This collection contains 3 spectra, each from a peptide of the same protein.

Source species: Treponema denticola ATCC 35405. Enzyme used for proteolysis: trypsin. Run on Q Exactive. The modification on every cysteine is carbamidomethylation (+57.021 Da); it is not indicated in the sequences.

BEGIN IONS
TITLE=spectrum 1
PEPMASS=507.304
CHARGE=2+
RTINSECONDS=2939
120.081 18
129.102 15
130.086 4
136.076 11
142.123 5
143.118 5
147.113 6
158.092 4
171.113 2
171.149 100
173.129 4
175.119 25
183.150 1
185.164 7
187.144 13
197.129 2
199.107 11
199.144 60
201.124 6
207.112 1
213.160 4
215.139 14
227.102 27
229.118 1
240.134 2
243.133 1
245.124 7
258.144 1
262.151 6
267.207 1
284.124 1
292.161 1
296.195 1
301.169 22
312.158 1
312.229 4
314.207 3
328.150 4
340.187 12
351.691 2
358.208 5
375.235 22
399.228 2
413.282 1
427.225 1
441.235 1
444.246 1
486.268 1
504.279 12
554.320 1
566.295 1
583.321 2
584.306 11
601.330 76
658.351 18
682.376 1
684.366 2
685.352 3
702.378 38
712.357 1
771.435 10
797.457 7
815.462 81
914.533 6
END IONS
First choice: VVITPEISR
Match probability: 99%
Interpreted peaks: 175.119 (y1+), 262.151 (y2+), 375.235 (y3+), 504.279 (y4+), 601.330 (y5+), 301.169 (y5++), 702.378 (y6+), 351.691 (y6++), 815.462 (y7+), 914.533 (y8+), 199.144 (b2+), 312.229 (b3+), 158.092 (y1-NH3+), 245.124 (y2-NH3+), 358.208 (y3-NH3+), 486.268 (y4-H2O+), 583.321 (y5-H2O+), 584.306 (y5-NH3+), 292.161 (y5-H2O++), 684.366 (y6-H2O+), 685.352 (y6-NH3+), 797.457 (y7-H2O+), 399.228 (y7-H2O++), 171.149 (a2+), 171.113 (internal TP-CO), 173.129 (internal IS-CO), 185.164 (internal VI-CO), 187.144 (internal IT-CO), 197.129 (internal IT-H2O), 199.107 (internal TP), 201.124 (internal IS), 213.160 (internal VI), 215.139 (internal IT), 227.102 (internal PE), 243.133 (internal EI), 296.195 (internal VIT-H2O), 314.207 (internal VIT), 328.150 (internal TPE), 340.187 (internal PEI), 441.235 (internal ITPE)

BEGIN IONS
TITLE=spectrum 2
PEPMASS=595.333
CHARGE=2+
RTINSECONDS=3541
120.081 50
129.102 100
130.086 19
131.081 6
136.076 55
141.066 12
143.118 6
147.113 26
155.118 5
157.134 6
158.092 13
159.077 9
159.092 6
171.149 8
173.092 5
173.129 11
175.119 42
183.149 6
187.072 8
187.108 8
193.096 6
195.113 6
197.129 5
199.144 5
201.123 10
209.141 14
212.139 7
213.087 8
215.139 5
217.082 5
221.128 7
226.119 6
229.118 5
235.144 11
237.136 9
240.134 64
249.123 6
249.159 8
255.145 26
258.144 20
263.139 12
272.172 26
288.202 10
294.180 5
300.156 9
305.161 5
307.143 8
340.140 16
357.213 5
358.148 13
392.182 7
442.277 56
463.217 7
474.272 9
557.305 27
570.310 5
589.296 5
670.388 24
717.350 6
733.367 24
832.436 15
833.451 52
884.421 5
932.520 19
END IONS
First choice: GTVVYIDAVPR
Match probability: 99%
Interpreted peaks: 175.119 (y1+), 272.172 (y2+), 442.277 (y4+), 557.305 (y5+), 670.388 (y6+), 833.451 (y7+), 932.520 (y8+), 159.077 (b2+), 258.144 (b3+), 357.213 (b4+), 158.092 (y1-NH3+), 255.145 (y2-NH3+), 141.066 (b2-H2O+), 240.134 (b3-H2O+), 131.081 (a2+), 171.149 (internal VV-CO), 173.129 (internal TV-CO), 187.072 (internal DA), 197.129 (internal VP), 199.144 (internal VV), 201.123 (internal TV), 229.118 (internal ID), 235.144 (internal VY-CO), 263.139 (internal VY), 300.156 (internal IDA), 392.182 (internal YID), 463.217 (internal YIDA), 136.076 (Imm-Y)

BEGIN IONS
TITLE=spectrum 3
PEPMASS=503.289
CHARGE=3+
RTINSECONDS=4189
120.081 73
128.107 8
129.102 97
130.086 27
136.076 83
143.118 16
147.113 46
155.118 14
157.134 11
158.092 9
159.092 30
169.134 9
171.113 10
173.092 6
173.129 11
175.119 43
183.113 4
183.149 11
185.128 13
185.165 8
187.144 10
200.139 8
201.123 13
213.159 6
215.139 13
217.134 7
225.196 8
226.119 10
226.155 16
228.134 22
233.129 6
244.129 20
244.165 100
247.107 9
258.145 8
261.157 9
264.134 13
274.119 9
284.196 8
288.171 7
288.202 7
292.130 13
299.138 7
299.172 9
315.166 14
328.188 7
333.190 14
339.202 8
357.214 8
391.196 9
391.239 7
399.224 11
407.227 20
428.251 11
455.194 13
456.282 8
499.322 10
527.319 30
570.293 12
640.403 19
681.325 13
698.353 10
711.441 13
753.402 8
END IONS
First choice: KDLVALAVQYYPK
Match probability: 99%
Interpreted peaks: 147.113 (y1+), 244.165 (y2+), 407.227 (y3+), 570.293 (y4+), 698.353 (y5+), 244.129 (b2+), 357.214 (b3+), 456.282 (b4+), 527.319 (b5+), 640.403 (b6+), 711.441 (b7+), 129.102 (y1-H2O+), 130.086 (y1-NH3+), 226.155 (y2-H2O+), 681.325 (y5-NH3+), 226.119 (b2-H2O+), 339.202 (b3-H2O+), 499.322 (a5+), 284.196 (internal LVA), 299.172 (internal AVQ), 328.188 (internal DLV), 391.196 (internal VQY), 399.224 (internal DLVA), 455.194 (internal QYY), 136.076 (Imm-Y)

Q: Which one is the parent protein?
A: Cyclic di-GMP binding protein TDE_0214 (TDE_0214, Q73R77).

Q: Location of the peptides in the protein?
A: VVITPEISR (153-161), GTVVYIDAVPR (169-179), KDLVALAVQYYPK (236-248).

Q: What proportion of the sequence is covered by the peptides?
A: 33 of its 314 residues (11%).